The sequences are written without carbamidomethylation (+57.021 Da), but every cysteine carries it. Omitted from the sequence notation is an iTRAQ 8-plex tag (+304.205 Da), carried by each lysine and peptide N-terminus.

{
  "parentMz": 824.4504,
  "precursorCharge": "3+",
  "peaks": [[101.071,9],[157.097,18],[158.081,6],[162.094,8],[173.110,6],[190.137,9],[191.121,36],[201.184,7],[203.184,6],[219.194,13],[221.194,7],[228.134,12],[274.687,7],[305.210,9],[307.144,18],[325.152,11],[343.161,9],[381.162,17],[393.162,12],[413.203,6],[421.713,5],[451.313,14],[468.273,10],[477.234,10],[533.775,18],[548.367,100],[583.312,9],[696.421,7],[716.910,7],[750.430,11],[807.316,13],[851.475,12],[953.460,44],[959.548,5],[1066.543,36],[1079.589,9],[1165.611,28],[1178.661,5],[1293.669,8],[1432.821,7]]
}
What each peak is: 451.313 = y1 +K; 548.367 = y2 +P; 274.687 = y2²⁺; 750.430 = y4 +SD; 851.475 = y5 +T; 1079.589 = y7 +DL; 1178.661 = y8 +V; 468.273 = b1 +Y; 953.460 = b5; 1066.543 = b6 +I; 1165.611 = b7 +V; 1293.669 = b8 +Q; 228.134 = int. VQ; 343.161 = int. QVD; 101.071 = imm(Q); 305.210 = cleaved tag
Proposed sequence: YNQDQIVQVDLTSDPK
Conf.: near certain
Modifications: only the fixed ones | Elemental formula: C94[13C]14H175N27[15N]2O36 | Calculated monoisotopic mass: 2470.3165 Da | Matched intensity: 55% | Source protein: Transmembrane 9 superfamily member (PTTT1_LOCUS46483, A0A8J9X954) | Residues whose order the peaks leave open: N2-Q5, D10-L11, S13-D14

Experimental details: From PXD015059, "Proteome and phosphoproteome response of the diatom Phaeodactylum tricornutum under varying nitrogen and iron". The specimen is from Phaeodactylum tricornutum. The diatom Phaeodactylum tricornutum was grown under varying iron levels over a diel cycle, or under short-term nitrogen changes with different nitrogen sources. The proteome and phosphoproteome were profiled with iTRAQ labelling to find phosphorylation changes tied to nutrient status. Experimental condition: material: cells. enzyme=trypsin. The measurements were made on LTQ Orbitrap Velos.